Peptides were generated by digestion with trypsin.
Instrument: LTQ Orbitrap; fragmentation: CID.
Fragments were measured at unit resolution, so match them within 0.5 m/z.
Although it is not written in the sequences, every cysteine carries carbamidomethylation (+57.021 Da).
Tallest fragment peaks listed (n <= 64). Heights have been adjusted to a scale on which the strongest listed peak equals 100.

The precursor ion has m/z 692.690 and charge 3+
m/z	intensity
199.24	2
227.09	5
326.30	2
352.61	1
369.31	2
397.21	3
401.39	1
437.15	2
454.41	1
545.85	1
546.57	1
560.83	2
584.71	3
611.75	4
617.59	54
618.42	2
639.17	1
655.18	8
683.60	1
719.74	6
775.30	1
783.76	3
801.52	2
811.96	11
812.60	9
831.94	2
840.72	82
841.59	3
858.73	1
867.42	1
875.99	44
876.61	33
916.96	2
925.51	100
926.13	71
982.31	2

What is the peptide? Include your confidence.
1. IIVAGGQESMSMAPHAAHLR	confident

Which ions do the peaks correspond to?
801.52 -> y7; 719.74 -> y13++; 783.76 -> y14++; 811.96 -> y15++; 840.72 -> y16++; 875.99 -> y17++; 925.51 -> y18++; 617.59 -> y18+++; 227.09 -> b2; 326.30 -> b3; 397.21 -> b4; 655.18 -> y12++ or y19+++

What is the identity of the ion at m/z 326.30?
You are looking at b3 at m/z 326.30, which corresponds to the first 3 residues (IIV), charge 1+.

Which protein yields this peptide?
Beta-ketothiolase (GFL91_13545, A0A4R0BTZ6, Rhizobium leguminosarum), residues 111 to 130 (other genes whose proteins hold it: 1).

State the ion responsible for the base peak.
The ion observed at m/z 925.51 is y18++. It represents the last 18 residues (VAGGQESMSMAPHAAHLR), charge 2+.